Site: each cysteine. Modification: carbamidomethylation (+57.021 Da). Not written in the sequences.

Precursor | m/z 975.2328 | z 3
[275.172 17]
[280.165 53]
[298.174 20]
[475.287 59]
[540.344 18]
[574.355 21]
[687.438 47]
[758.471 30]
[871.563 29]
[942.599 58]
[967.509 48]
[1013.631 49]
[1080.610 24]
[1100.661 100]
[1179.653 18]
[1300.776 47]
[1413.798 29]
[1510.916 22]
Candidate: LALKNPDTNIVFSPLSISAALALVSLGAK
Confidence: more likely than not, 75%
Other candidates: LALKNPDTNIVFSPLSISAALAIVSLGAK - less likely, 20%
Measured neutral mass: 2922.677 Da
Labelled peaks (best match): 1100.661 y12 | 475.287 y5 | 942.599 y10 | 280.165 internal-SPL-18 | 1013.631 y11 | 967.509 b9 | 687.438 y7 | 1300.776 y14 | 758.471 y8 | 871.563 y9 | 1413.798 b13 | 1080.610 b10 | 1510.916 y16 | 574.355 y6 | 298.174 internal-SPL | 540.344 b5 | 1179.653 b11 | 275.172 y3

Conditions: The peptides result from digestion with trypsin. Which instrument? Q Exactive Plus.